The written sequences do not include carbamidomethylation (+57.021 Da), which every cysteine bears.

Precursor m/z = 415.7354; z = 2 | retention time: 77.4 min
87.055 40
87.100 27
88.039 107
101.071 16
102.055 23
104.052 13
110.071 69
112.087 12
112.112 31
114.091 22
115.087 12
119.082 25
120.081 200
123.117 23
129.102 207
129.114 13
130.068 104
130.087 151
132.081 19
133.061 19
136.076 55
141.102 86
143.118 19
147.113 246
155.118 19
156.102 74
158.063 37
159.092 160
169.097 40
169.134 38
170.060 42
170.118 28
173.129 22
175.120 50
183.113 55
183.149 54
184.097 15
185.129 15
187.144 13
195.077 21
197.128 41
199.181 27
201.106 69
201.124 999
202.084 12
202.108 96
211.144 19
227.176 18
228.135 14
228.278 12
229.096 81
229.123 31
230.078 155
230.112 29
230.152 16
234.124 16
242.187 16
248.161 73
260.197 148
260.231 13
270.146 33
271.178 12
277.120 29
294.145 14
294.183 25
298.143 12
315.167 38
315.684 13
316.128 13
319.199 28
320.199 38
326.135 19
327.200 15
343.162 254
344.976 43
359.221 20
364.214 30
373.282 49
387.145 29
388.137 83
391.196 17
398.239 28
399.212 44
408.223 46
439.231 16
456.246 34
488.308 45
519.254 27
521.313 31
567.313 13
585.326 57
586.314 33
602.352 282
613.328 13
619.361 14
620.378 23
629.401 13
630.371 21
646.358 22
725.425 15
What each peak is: y1 147.113; y2 260.197; y3 373.282; y4 488.308; y5 602.352; b3 343.162; y1-H2O 129.102; y1-NH3 130.087; y2-H2O 242.187; y5-NH3 585.326; b3-NH3 326.135; a1 88.039; a2 201.124; a3 315.167; internal LL-CO 199.181; internal ND-CO 202.084; internal LL 227.176; internal IN 228.135; internal ND 230.078; internal INDL 456.246; immonium N 87.055
Candidate sequences:
1. DINDLLK 45%
2. DLNDLIK 45%
The I/L forms fit the peaks equally well.
Precursor neutral mass: 829.456 Da

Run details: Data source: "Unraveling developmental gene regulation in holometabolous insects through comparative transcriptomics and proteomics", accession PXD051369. Organism of origin: Bombyx mori. The sample: material: whole animal; time: egg, freshly laid (white); stage: egg. Protein digestion was performed with trypsin. Mass spectrometer Orbitrap Exploris 480, fragmentation HCD.